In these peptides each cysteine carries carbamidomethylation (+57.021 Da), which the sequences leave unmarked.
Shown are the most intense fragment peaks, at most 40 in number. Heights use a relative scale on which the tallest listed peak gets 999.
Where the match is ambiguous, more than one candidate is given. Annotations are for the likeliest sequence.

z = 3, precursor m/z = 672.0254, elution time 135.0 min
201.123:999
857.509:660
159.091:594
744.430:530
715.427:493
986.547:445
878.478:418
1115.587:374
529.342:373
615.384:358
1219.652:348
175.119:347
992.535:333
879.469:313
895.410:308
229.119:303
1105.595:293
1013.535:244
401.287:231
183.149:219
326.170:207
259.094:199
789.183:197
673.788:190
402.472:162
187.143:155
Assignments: 175.119: y1 +R, 401.287: y3 +LL, 529.342: y4 +Q, 715.427: y5 +W, 878.478: y6 +Y, 992.535: y7 +N, 1105.595: y8 +L, 1219.652: y9 +N, 159.091: immonium W
Ranking: {"GSITLWHNLNYWQLLR": "99%"}
Backbone bonds with an ion: 8 of 15
Protein: Peroxisomal carnitine O-octanoyltransferase (CROT, Q9UKG9)
Residues: 125-140
Taxon: Homo sapiens
Measured neutral mass: 2013.054 Da
Order not shown by the fragments: G1-H7
Further peaks fit a co-eluting peptide: DLEELEVILRD, charge 2, m/z 672.36; its peaks: 229.119: b2, 615.384: y5, 857.509: y7, 986.547: y8, 1115.587: y9

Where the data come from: Sample species: Homo sapiens. RPE pellets freeze/thawed, differential centrifugation to organelle-enriched fraction; surfactant cocktail extraction, precipitation, on-pellet tryptic digestion; nano-LC (65 cm C18, 180 min) Orbitrap Fusion Lumos DDA, HCD, 240k MS1 (IonStar label-free). Sample conditions: material: retinal pigment epithelium, organelle-enriched fraction; clinical group: early AMD (Minnesota Grading System stage 2). Enzyme: trypsin. Instrument of acquisition: Orbitrap Fusion Lumos.